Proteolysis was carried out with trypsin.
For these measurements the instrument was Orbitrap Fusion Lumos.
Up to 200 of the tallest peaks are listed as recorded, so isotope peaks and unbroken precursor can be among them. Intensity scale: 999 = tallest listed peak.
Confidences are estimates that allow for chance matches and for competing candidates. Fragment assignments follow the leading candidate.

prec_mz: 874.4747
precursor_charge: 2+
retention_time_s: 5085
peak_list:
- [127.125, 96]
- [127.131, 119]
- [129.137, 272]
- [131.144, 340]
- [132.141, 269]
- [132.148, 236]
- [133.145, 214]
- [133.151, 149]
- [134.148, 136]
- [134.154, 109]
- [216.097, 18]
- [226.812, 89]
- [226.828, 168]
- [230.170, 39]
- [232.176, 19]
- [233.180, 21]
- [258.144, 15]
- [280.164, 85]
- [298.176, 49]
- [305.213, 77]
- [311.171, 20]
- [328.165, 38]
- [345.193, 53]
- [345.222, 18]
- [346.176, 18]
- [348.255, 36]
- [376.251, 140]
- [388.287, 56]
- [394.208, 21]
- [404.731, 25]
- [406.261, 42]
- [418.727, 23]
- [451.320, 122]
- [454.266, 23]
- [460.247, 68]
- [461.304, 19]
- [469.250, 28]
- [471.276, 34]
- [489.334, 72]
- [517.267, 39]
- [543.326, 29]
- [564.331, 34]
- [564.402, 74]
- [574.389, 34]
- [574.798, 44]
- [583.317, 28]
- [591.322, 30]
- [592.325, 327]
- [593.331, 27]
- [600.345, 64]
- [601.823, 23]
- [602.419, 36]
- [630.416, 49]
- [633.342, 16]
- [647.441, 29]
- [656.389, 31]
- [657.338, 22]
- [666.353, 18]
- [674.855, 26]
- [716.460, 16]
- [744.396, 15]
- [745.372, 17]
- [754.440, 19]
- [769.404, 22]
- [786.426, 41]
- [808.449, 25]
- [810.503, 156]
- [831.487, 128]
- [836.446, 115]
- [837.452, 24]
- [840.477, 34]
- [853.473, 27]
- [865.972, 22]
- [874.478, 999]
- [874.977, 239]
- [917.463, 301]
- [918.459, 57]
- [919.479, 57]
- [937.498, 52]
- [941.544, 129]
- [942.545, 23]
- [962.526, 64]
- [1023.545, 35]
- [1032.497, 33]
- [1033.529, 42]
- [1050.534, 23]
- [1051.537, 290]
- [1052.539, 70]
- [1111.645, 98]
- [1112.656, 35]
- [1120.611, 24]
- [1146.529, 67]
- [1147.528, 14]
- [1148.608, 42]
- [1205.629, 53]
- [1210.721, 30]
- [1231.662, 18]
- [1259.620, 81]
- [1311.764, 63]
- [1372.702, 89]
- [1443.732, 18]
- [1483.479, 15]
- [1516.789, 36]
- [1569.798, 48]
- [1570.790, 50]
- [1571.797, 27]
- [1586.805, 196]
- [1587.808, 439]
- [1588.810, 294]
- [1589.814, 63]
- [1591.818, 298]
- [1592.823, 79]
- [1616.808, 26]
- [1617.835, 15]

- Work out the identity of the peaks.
  543.33 = y5+; 600.35 = y6+ +G; 786.43 = y7+ +W; 917.46 = y8+ +M; 1032.50 = y9+ +D; 1146.53 = y10+ +N; 1259.62 = y11+ +L; 1372.70 = y12+ +L; 376.25 = b1+ +(tmtpro)-A; 489.33 = b2+ +L; 602.42 = b3+ +L; 716.46 = b4+ +N; 831.49 = b5+ +D; 962.53 = b6+ +M; 1148.61 = b7+ +W; 1205.63 = b8+ +G; 583.32 = y6-NH3+; 769.40 = y7-NH3+; 348.26 = a1+; 1120.61 = a7+; 865.97 = precursor-NH3++; 874.48 = precursor++; 305.21 = intact tag; 127.13 = reporter ion; 127.13 = reporter ion; 129.14 = reporter ion; 131.14 = reporter ion; 132.14 = reporter ion; 132.15 = reporter ion; 133.15 = reporter ion; 133.15 = reporter ion; 134.15 = reporter ion; 134.15 = reporter ion; 874.98 = precursor++ iso1; 918.46 = y8+ iso1; 1147.53 = y10+ iso1

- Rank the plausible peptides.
  (tmtpro)-ALLNDMWGPGLTR (confident)

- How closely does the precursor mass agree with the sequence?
  Theoretical m/z = 874.4779, thus error = -3.6 ppm.

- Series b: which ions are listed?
  b1, b2, b3, b4, b5, b6, b7 and b8.

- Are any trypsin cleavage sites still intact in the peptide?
  Missed cleavages: none.